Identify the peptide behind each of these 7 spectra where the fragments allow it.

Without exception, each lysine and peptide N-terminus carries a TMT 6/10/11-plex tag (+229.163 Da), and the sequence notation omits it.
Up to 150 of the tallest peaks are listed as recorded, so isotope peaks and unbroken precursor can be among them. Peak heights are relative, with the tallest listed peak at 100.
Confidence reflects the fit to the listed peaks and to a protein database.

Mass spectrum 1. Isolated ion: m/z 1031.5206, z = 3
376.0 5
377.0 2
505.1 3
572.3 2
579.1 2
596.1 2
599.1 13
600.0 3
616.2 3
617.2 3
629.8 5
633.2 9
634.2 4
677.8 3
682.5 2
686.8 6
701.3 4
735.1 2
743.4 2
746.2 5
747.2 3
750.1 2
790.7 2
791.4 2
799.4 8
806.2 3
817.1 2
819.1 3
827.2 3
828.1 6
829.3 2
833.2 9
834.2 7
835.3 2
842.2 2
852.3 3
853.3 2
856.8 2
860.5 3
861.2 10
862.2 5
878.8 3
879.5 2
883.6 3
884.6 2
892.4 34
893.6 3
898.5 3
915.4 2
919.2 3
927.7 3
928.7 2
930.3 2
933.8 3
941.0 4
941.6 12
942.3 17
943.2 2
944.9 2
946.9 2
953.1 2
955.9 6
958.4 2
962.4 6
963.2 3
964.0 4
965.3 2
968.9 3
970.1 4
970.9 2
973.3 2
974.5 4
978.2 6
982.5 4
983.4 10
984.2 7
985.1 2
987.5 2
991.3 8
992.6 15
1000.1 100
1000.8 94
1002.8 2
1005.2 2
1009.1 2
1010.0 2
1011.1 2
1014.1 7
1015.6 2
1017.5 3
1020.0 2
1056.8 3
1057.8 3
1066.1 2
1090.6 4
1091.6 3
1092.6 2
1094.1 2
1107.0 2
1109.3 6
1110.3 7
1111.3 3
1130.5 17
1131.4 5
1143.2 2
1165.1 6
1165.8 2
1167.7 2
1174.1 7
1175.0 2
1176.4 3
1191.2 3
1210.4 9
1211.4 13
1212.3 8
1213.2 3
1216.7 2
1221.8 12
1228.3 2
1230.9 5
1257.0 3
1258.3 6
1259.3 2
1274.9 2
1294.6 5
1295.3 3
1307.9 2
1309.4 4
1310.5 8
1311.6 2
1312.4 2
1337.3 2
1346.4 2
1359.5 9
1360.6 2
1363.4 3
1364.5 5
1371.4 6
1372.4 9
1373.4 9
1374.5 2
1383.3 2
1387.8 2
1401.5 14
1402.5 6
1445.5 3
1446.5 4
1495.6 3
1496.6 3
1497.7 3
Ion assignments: no assignments
Possible identities: no peptide assigned

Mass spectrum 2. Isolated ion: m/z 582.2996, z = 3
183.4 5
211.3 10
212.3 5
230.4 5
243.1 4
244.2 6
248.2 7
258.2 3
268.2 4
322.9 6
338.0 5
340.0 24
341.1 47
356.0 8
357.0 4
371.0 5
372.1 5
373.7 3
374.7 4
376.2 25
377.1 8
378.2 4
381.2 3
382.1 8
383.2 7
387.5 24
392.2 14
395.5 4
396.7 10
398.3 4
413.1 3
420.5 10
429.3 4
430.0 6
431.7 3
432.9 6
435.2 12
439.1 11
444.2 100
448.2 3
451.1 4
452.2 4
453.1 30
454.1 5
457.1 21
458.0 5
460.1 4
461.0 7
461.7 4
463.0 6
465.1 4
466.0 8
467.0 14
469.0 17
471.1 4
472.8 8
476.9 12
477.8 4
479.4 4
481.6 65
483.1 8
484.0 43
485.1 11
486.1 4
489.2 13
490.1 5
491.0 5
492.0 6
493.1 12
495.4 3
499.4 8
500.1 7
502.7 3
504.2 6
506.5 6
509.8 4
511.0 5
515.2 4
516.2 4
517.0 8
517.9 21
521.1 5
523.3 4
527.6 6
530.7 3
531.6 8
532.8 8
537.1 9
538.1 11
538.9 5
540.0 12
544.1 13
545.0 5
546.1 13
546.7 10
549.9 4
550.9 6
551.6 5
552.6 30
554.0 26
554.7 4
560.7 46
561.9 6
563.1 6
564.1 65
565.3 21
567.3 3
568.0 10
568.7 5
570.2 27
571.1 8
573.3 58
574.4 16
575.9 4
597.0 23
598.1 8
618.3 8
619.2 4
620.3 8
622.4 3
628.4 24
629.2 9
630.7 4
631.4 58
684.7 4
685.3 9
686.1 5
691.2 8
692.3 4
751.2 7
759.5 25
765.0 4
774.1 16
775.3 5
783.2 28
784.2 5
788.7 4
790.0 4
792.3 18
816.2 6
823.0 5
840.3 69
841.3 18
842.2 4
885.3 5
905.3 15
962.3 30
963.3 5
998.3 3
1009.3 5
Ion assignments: 356.0 -> y3 +EHA, 484.0 -> y4 +Q, 597.0 -> y5 +L, 783.2 -> y6 +W, 392.2 -> y6++, 840.3 -> y7 +G, 420.5 -> y7++, 691.2 -> b4, 792.3 -> b5 +T, 905.3 -> b6 +L, 453.1 -> b6++, 962.3 -> b7 +G, 481.6 -> b7++, 631.4 -> b9++ +WL, 466.0 -> y4-H2O, 467.0 -> y4-NH3, 444.2 -> b6-H2O++, 485.1 -> y4 13C, 598.1 -> y5 13C, 692.3 -> b4 13C, 784.2 -> y6 13C, 841.3 -> y7 13C, 963.3 -> b7 13C
Possible identities: {"NFEATLGWLQEHA": "99%"}
Precursor mass error: -0.8 ppm
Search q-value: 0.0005
Taxon: Homo sapiens
Cleavage: one end was not made by the enzyme

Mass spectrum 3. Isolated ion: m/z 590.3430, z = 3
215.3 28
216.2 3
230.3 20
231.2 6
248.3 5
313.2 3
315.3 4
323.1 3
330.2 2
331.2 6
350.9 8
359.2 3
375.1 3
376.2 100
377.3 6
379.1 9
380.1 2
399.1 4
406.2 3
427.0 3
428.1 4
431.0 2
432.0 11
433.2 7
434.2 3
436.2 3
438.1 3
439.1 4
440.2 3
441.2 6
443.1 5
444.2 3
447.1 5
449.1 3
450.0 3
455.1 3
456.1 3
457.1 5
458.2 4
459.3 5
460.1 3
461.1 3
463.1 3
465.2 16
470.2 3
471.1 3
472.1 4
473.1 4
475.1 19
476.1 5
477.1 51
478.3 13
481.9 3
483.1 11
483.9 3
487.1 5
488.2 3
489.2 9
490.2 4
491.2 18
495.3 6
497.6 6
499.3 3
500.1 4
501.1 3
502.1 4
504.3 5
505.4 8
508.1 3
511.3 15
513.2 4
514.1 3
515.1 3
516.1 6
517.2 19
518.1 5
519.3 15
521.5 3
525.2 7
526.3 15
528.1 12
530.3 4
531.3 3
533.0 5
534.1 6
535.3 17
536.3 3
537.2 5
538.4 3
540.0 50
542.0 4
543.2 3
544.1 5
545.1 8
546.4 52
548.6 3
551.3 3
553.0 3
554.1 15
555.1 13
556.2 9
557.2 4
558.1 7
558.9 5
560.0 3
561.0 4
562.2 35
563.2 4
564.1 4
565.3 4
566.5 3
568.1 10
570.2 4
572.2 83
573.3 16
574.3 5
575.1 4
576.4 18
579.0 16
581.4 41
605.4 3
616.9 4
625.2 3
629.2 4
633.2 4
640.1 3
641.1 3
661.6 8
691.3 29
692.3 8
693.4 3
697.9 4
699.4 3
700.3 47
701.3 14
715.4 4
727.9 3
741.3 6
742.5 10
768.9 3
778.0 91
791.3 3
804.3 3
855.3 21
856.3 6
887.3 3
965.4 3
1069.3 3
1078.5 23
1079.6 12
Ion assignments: 537.2 -> y6, 691.3 -> y8 +PG, 804.3 -> y9 +L, 331.2 -> b1 +T, 700.3 -> b5, 965.4 -> b8 +PPA, 483.1 -> b8++, 1078.5 -> b9 +L, 540.0 -> b9++, 742.5 -> b14++, 778.0 -> b15++ +A, 692.3 -> y8 13C, 701.3 -> b5 13C, 1079.6 -> b9 13C
Possible identities: {"TVQAAPPALPGPPGAPV": "80%"}

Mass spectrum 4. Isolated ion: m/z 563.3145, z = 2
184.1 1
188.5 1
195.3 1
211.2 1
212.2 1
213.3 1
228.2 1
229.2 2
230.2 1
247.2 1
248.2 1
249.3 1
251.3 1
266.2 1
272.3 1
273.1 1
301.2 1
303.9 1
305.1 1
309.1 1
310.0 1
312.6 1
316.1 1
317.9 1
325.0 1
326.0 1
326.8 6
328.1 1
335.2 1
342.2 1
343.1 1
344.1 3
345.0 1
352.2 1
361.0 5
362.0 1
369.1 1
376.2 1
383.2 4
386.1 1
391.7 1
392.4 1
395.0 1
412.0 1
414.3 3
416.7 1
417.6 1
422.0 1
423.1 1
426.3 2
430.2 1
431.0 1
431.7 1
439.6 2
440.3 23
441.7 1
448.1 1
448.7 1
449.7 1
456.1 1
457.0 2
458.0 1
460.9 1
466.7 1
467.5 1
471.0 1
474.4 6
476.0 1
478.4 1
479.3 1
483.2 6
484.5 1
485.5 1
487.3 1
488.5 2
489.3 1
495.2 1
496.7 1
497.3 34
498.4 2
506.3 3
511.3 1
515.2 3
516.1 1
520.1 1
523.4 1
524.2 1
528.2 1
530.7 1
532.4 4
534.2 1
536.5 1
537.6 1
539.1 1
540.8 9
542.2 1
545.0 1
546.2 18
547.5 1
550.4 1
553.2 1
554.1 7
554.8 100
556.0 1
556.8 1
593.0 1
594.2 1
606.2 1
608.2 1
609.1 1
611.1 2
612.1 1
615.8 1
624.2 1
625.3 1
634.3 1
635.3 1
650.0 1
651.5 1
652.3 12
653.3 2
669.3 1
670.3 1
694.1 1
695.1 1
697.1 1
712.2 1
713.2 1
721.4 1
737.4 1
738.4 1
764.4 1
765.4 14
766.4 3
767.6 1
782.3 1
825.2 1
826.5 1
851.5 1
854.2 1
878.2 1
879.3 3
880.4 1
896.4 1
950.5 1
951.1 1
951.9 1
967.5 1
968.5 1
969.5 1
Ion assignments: 361.0 -> y3 +NNN, 414.3 -> b2 +AI, 515.2 -> b3 +T, 652.3 -> b4 +H, 765.4 -> b5 +L, 383.2 -> b5++, 879.3 -> b6 +N, 440.3 -> b6++, 344.1 -> y3-NH3, 497.3 -> b3-H2O or b7++, 554.1 -> parent-H2O++, 362.0 -> y3 13C, 516.1 -> b3 13C, 653.3 -> b4 13C, 766.4 -> b5 13C, 880.4 -> b6 13C
Possible identities: {"AITHLNNN": "99%"}
Precursor mass error: +0.3 ppm
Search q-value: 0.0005
Taxon: Homo sapiens
Cleavage: one end was not made by the enzyme

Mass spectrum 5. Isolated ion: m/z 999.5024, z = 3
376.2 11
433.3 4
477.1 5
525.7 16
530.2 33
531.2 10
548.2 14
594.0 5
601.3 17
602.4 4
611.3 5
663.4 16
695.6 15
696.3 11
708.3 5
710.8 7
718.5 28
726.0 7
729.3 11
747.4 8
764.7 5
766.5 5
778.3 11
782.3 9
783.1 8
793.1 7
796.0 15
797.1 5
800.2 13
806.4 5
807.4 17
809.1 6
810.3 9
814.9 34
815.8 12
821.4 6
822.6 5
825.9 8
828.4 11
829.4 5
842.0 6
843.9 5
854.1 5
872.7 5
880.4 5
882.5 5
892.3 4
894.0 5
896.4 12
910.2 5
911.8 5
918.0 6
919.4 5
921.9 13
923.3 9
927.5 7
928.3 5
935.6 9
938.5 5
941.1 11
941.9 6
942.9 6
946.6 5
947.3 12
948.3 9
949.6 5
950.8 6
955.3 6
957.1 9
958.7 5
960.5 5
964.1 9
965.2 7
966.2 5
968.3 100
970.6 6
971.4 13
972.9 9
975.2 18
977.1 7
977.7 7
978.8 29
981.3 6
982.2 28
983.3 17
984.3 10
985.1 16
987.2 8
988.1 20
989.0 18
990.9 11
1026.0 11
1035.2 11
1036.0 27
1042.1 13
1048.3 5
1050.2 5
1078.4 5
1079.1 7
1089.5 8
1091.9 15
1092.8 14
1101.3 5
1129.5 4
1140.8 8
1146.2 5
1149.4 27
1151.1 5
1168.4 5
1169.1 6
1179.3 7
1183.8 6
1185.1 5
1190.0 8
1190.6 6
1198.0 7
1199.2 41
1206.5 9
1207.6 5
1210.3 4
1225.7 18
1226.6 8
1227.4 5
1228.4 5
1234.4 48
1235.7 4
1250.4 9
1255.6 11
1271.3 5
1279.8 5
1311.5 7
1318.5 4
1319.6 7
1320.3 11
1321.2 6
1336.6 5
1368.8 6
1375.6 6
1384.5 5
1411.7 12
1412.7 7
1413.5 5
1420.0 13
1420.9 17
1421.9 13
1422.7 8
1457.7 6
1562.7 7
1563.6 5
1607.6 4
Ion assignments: 376.2 -> y1 +K, 433.3 -> y2 +G, 530.2 -> y3 +P, 601.3 -> y4 +A, 927.5 -> y7 +INV, 1368.8 -> y11, 1562.7 -> y13 +GD[+21.9819], 782.3 -> y13++, 882.5 -> y15++ +NS, 946.6 -> y16++ +Q, 975.2 -> y17++ +G, 1026.0 -> y18++ +T, 1146.2 -> y20++ +QL, 1255.6 -> y22++ +MS, 947.3 -> b6, 1048.3 -> b7 +T, 814.9 -> b13++, 921.9 -> b15++ +VN, 971.4 -> b16++ +V, 1091.9 -> b18++ +EI, 1149.4 -> b19++ +N, 1234.4 -> b21++ +VA, 531.2 -> y3 13C, 602.4 -> y4 13C, 948.3 -> b6 13C, 1563.6 -> y13 13C
Possible identities: {"EEMSQLTGQNSGDVNVEINVAPGK with a sodium ion in place of a proton (+21.982 Da); the site is not settled": "40%"}

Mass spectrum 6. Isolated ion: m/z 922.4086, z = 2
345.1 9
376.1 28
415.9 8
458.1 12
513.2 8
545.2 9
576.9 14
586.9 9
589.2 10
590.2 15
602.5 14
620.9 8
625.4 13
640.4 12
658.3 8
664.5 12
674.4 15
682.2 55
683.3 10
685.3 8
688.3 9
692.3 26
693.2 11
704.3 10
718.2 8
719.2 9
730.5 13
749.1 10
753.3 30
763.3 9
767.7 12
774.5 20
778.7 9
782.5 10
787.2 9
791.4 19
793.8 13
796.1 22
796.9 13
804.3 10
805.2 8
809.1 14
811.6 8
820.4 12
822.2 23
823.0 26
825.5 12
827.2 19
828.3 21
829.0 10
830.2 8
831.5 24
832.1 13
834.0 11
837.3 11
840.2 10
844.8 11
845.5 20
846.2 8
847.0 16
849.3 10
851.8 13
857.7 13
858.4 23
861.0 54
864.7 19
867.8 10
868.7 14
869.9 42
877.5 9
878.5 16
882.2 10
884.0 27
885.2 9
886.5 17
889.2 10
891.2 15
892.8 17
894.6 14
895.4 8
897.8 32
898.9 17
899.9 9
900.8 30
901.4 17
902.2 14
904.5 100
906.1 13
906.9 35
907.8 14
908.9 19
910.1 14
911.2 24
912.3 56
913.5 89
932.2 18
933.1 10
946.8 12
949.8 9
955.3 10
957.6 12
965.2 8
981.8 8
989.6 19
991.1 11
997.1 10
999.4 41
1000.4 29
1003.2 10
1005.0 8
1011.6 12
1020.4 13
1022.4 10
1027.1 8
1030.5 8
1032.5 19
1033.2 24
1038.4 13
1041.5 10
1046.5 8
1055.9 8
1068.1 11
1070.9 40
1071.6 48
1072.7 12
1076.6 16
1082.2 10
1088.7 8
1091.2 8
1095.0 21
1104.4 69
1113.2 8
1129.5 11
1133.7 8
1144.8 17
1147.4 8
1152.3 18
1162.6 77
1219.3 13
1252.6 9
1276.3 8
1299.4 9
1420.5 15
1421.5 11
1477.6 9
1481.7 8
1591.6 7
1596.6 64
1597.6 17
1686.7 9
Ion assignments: 682.2 -> y9, 932.2 -> y11 +SY, 1152.3 -> y13 +GY, 1299.4 -> y14 +F, 458.1 -> b4, 545.2 -> b5 +S, 692.3 -> b6 +F, 912.3 -> b8 +GY, 999.4 -> b9 +S, 1162.6 -> b10 +Y, 1420.5 -> b14, 1477.6 -> b15 +G, 1591.6 -> b17 +GG, 827.2 -> y10-H2O, 913.5 -> parent-H2O++, 683.3 -> y9 13C, 693.2 -> b6 13C, 933.1 -> y11 13C, 1000.4 -> b9 13C, 1421.5 -> b14 13C
Possible identities: {"GGGGSFGYSYGGGSGGGFS": "90%"}
Precursor mass error: +0.8 ppm
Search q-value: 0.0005
Taxon: Homo sapiens
Cleavage: one end was not made by the enzyme

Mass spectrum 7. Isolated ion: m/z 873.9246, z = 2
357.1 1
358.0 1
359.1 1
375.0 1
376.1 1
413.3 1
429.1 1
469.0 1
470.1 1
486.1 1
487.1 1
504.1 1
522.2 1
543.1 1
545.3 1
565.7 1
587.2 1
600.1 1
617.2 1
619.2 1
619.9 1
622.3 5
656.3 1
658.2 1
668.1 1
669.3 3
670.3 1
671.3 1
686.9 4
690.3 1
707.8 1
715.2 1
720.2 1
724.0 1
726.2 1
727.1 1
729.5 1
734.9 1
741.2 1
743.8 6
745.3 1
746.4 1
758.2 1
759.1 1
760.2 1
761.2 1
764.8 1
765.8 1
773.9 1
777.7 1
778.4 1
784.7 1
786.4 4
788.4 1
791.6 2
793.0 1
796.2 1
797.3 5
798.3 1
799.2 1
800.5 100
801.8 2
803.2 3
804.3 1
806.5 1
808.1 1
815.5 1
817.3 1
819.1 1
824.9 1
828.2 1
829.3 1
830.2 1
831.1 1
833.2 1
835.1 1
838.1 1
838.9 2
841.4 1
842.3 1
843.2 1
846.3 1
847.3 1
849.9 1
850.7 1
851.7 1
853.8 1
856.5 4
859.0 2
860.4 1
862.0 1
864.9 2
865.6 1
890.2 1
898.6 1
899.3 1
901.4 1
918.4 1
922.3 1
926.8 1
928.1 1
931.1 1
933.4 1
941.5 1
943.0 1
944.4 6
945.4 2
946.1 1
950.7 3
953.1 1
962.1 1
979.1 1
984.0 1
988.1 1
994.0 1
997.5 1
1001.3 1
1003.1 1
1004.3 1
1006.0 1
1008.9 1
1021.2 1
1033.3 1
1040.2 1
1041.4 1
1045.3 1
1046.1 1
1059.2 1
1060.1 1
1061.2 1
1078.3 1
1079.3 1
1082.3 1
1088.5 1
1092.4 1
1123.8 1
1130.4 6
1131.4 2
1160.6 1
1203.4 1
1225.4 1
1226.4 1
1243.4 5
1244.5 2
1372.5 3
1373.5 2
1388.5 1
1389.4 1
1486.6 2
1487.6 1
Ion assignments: 803.2 -> y7, 669.3 -> b3 +EYF, 797.3 -> b5 +GA, 944.4 -> b6 +F, 1130.4 -> b8 +GE, 1243.4 -> b9 +I, 1372.5 -> b10 +E, 1486.6 -> b11 +N, 670.3 -> b3 13C, 798.3 -> b5 13C, 804.3 -> y7 13C, 945.4 -> b6 13C, 1131.4 -> b8 13C, 1244.5 -> b9 13C, 1373.5 -> b10 13C, 1487.6 -> b11 13C
Possible identities: {"EYFGAFGEIENIE": "99%"}
Precursor mass error: -0.3 ppm
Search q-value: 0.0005
Taxon: Homo sapiens
Cleavage: one end was not made by the enzyme

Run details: In terms of species, the sample is from Homo sapiens. Experimental condition: strain: WM3918; material: melanoma cells; genotype: CRKL overexpression; extract: anti-V5 immunoprecipitation; multiplexed groups: V5-tagged CRKL bait (6 replicates) and untagged CRKL control (5 replicates). Enzyme used for proteolysis: trypsin. MS/MS on Orbitrap Fusion Lumos, fragmentation by CID. MS2 resolution: low (0.5 m/z tolerance).